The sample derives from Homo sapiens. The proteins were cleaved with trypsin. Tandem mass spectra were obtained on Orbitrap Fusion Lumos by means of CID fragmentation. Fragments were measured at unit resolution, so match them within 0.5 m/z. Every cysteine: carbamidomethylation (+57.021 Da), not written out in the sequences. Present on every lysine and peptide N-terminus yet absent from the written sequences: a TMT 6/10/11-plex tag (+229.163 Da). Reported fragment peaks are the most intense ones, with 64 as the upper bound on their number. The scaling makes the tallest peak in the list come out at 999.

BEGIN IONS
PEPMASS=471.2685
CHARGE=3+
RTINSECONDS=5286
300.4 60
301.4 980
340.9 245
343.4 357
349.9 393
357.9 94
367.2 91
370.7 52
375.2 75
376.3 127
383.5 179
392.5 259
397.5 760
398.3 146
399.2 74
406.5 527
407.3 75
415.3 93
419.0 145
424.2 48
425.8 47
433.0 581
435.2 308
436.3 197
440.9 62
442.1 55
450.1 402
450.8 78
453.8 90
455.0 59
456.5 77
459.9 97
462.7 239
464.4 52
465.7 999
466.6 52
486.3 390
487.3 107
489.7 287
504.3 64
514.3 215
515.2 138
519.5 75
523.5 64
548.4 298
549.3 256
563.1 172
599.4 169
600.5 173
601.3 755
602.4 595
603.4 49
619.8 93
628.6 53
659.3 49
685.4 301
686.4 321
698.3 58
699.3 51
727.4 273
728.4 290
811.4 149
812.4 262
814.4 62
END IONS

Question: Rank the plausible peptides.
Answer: HFPSLPELSR - 0.98

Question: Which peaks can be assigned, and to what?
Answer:
301.4 y5++
349.9 b4++
357.9 y6++
367.2 b1
375.2 y3
406.5 b5++
450.1 y8++
486.3 a2
504.3 y4
514.3 b2
519.5 b7++
523.5 y9++
601.3 y5
619.8 b9++
698.3 b4
811.4 b5

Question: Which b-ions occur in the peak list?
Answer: b1, b2, b4, b5, b7 and b9.

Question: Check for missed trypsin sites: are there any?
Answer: None.